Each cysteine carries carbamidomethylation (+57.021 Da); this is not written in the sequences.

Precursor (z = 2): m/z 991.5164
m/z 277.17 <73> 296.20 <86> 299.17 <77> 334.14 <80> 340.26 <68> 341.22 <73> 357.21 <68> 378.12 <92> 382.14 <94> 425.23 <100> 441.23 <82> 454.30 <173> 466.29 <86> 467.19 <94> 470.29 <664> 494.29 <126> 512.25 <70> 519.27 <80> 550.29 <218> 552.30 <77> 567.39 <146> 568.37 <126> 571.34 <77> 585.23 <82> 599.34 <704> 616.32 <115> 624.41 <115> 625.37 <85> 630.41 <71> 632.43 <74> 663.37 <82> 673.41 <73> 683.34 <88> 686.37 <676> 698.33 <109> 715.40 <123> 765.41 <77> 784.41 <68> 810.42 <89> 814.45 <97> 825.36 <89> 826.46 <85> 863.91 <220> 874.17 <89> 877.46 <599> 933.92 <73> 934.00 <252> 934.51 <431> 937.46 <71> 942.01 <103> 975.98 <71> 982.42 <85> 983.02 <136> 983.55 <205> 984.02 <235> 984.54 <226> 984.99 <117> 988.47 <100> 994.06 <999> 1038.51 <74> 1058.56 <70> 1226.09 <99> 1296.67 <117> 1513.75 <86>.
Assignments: 357.21 (b3); 470.29 (b4); 550.29 (y4); 571.34 (a5); 599.34 (b5); 663.37 (y5); 683.34 (y11-H2O²⁺); 686.37 (b6); 765.41 (b7-H2O); 826.46 (y6); 877.46 (y14²⁺); 934.00 (y15²⁺); 934.51 (y15²⁺+i); 983.02 (precursor-NH3²⁺); 1296.67 (y10)
Likeliest peptide: DIKLESPEMLYLFLDR
Chance of being right: 99%
Lower-ranked matches: none close
Modifications: none
Calculated monoisotopic mass: 1981.0231 Da
Precursor error: -2.4 ppm
Matched intensity: 42%
Bonds covered: 9 of 15
Likely co-fragmented peptide: LLNLIGNTPLMETVNLVK (2+, m/z 991.57): 341.22 (b3); 454.30 (b4); 567.39 (b5); 624.41 (b6)

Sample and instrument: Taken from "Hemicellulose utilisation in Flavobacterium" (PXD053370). Biological source: Flavobacterium sp. F52. Recorded for this sample: strain: DSM2064 (UW101); material: whole cells; medium: minimal A medium with xyloglucan. The proteins underwent trypsin digestion. The experiment used Orbitrap Fusion as its mass spectrometer.